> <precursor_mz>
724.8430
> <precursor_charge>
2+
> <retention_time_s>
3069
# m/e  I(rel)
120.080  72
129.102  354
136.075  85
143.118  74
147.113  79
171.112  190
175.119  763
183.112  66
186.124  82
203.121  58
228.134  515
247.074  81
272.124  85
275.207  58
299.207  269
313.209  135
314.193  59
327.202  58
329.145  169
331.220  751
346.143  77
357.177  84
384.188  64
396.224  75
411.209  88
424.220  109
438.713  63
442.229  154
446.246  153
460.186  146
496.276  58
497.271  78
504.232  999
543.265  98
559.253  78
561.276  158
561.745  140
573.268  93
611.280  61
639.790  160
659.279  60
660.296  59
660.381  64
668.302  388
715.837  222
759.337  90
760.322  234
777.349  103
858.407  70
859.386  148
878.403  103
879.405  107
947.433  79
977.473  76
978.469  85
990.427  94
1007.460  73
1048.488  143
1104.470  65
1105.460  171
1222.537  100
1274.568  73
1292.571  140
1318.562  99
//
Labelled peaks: 175.119 = y1 +R, 331.220 = y2 +R, 446.246 = y3 +D, 561.276 = y4 +D, 777.349 = y6 +TD, 438.713 = y7 2+ +V, 1007.460 = y8 +M, 504.232 = y8 2+, 561.745 = y9 2+ +D, 611.280 = y10 2+ +V, 639.790 = y11 2+ +G, 668.302 = y12 2+ +G, 171.112 = b2 +IG, 228.134 = b3 +G, 327.202 = b4 +V, 442.229 = b5 +D, 573.268 = b6 +M, 1274.568 = b12, 313.209 = y2-H2O, 314.193 = y2-NH3, 543.265 = y4-H2O, 659.279 = y5-NH3, 759.337 = y6-H2O, 760.322 = y6-NH3, 858.407 = y7-H2O, 859.386 = y7-NH3, 990.427 = y8-NH3, 1104.470 = y9-H2O, 1105.460 = y9-NH3, 1318.562 = y12-NH3, 424.220 = b5-H2O, 143.118 = a2, 299.207 = a4, 715.837 = prec-H2O 2+, 247.074 = internal DM, 272.124 = internal GVD, 329.145 = internal GGVD, 346.143 = internal VDM
Proposed sequence: IGGVDMVTDDDRR
ID confidence: 99%
Could also be: none in contention
PTMs: none
Explained intensity: 75%
Cleavages seen: 11 of 12
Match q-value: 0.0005
Precursor neutral mass: 1447.671 Da
Specificity: one end was not made by the enzyme

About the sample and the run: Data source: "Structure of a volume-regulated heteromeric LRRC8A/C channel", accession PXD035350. Species in the dataset: Homo sapiens and Mus musculus. Digestion of the proteins employed trypsin. Acquired on Orbitrap Exploris 480.